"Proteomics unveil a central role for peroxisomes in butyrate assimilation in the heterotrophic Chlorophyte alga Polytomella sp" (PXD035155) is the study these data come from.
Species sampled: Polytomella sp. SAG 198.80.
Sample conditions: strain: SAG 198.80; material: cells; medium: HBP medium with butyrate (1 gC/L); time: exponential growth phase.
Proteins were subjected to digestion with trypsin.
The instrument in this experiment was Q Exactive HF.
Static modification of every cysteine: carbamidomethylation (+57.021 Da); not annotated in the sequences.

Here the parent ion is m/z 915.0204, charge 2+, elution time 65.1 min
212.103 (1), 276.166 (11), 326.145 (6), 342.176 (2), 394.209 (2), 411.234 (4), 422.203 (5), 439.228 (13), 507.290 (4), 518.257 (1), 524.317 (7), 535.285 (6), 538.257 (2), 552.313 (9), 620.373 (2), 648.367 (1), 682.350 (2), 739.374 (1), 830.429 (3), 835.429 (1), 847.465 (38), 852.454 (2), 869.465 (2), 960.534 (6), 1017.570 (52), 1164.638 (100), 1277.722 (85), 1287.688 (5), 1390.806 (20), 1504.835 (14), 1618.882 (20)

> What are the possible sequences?
LPNNLLFGLPIVFDTR (0.99)

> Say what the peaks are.
276.166 = y2, 538.257 = y4, 847.465 = y7, 1017.570 = y9, 1164.638 = y10, 1277.722 = y11, 1390.806 = y12, 1504.835 = y13, 1618.882 = y14, 439.228 = b4, 552.313 = b5, 422.203 = b4-NH3, 535.285 = b5-NH3, 648.367 = b6-NH3, 852.454 = b8-NH3, 411.234 = a4, 524.317 = a5, 212.103 = PN internal, 326.145 = PNN internal, 342.176 = NNL internal

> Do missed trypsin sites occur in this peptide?
No missed sites.